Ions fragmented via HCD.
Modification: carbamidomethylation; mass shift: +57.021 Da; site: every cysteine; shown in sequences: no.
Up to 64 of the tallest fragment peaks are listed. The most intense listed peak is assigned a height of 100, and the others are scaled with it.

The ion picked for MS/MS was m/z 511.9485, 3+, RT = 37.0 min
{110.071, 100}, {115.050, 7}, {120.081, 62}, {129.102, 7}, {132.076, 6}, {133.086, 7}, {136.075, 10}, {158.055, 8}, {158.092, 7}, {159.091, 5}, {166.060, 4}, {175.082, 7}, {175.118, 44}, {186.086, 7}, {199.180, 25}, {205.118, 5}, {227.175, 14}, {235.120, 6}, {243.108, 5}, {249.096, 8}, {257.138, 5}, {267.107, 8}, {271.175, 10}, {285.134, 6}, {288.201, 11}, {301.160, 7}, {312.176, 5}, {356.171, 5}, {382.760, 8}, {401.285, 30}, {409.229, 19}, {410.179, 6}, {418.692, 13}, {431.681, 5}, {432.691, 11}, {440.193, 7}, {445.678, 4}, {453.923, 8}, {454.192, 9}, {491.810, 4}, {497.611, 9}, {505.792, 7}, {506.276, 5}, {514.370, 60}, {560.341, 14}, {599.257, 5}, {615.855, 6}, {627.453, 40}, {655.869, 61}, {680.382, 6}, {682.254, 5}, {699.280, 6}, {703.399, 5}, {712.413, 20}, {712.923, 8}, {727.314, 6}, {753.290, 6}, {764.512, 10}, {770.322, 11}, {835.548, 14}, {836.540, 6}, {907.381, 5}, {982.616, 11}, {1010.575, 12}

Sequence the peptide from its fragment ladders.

The 3+ precursor at m/z 511.9485 corresponds to a neutral mass of 1532.824 Da.

y ladder from the C-terminus, baseline water + proton = 19.018:
y1 175.118: +156.100 = R
y2 288.201: +113.083 = L/I
y3 401.285: +113.084 = L/I
y4 514.370: +113.085 = L/I
y5 627.453: +113.083 = L/I
y6 764.512: +137.059 = H
y7 835.548: +71.036 = A
y8 982.616: +147.068 = F
What is left from the last y ion to MH+: 551.21 = a stretch of undetermined residues

For the b series, read from the N-terminus and start from a proton (1.007):
b ion 158.055: +157.048 = a stretch of undetermined residues
b ion 699.280: +541.225 = a stretch of undetermined residues
b ion 770.322: +71.042 = A
b ion 907.381: +137.059 = H

From b 158.055, y 982.616 and the neutral mass: 394.17 = a stretch of undetermined residues

Combined: [157.048][394.17]FAHLLLLR. These steps give only the mass of each gap. Any L could be I.

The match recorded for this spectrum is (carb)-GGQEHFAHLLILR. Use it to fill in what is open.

(carb)-GG accounts for the 157.048 gap (calc. 157.049).
QEH accounts for the 394.17 gap (calc. 394.160).
Its calculated mass is 1532.821 Da, and the precursor gives 1532.824.

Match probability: 99%
Identified fragments:
175.118  y1
288.201  y2
401.285  y3
514.370  y4
627.453  y5
764.512  y6
382.760  y6^2+
835.548  y7
982.616  y8
491.810  y8^2+
560.341  y9^2+
158.055  b2
699.280  b6
770.322  b7
907.381  b8
454.192  b8^2+
158.092  y1-NH3
271.175  y2-NH3
615.855  y10-H2O^2+
680.382  y11-NH3^2+
682.254  b6-NH3
753.290  b7-NH3
445.678  b8-NH3^2+
186.086  int GQ
199.180  int LL-CO
227.175  int LL
249.096  int EH-H2O
257.138  int HF-CO
267.107  int EH
285.134  int HF
356.171  int HFA
110.071  imm H
120.081  imm F